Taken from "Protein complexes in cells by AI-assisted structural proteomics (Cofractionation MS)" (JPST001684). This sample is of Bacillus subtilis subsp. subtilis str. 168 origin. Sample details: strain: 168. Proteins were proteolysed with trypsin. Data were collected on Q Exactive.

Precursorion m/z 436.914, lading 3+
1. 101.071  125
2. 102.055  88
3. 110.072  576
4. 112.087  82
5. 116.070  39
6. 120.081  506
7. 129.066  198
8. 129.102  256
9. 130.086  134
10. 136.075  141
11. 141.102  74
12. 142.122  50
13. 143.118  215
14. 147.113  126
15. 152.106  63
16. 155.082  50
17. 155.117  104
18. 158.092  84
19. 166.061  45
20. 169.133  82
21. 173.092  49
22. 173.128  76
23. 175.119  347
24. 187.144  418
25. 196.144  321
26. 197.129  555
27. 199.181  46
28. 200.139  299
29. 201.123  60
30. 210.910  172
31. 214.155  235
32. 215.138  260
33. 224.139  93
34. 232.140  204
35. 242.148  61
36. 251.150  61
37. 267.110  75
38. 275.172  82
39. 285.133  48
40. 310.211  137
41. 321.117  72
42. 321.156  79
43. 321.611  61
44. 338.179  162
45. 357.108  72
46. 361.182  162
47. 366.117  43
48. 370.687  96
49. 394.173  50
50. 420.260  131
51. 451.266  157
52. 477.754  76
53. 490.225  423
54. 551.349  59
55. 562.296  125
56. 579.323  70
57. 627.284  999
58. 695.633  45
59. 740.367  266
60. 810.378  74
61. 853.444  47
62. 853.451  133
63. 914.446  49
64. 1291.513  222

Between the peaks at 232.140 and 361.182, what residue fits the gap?
With a residue mass of 129.043, glutamate (E) matches the gap of 129.042.

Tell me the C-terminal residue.
That is arginine (R).

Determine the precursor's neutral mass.
1307.720 Da, where the mass equals 3 times (m/z − 1.00728).

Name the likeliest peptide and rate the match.
- QILTILHEEGR | 99%

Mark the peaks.
a1+ = 101.071; imm E = 102.055; imm H = 110.072; imm R-NH3 = 112.087; y1-NH3+ = 158.092; y1+ = 175.119; a2+ = 214.155; b2-H2O+ = 224.139; y2+ = 232.140; b2+ = 242.148; y3+ = 361.182; y6++ = 370.687; y8++ = 477.754; y4+ = 490.225; b5-H2O+ = 551.349; y5+ = 627.284; y6+ = 740.367; y7+ = 853.451

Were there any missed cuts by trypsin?
None.

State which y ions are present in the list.
y1, y2, y3, y4, y5, y6, y7 and y8.

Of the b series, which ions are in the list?
b2.